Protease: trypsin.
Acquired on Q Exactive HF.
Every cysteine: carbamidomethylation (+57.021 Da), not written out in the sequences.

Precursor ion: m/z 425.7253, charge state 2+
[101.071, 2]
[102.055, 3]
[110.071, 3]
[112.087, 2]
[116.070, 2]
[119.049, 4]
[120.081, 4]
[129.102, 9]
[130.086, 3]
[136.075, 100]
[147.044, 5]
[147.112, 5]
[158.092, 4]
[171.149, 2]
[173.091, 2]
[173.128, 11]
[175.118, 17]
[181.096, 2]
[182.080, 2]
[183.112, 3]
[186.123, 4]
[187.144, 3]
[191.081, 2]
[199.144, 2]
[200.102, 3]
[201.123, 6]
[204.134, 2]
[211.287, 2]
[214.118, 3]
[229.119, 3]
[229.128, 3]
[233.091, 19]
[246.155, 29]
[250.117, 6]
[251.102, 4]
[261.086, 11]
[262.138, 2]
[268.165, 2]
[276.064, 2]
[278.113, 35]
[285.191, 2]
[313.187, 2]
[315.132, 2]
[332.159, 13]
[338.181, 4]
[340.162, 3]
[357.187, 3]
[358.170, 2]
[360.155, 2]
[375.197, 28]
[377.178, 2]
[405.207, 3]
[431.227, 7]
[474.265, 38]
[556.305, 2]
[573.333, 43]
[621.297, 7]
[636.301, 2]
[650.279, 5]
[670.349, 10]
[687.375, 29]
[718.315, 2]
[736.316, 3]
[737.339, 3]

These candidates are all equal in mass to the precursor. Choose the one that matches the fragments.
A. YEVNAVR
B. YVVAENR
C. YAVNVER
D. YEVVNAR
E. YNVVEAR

Chosen: E (YNVVEAR). Matched b and y ions stand at 2 for A, 2 for B, 2 for C, 3 for D and 8 for E.

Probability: 99%
Explained peaks:
  136.075 Y immonium
  573.333 y5
  474.265 y4
  278.113 b2
  246.155 y2
  687.375 y6
  375.197 y3
  175.118 y1
  261.086 b2-17
  670.349 y6-17
  201.123 internal VE-28
  250.117 a2
  158.092 y1-17
  186.123 internal NV-28
  229.128 y2-17
  357.187 y3-18
  229.119 internal VE
  102.055 E immonium
  214.118 internal NV
  377.178 b3
  313.187 internal NVV
  171.149 internal VV-28
  358.170 y3-17
  360.155 b3-17
  556.305 y5-17
  199.144 internal VV
  112.087 R-17 immonium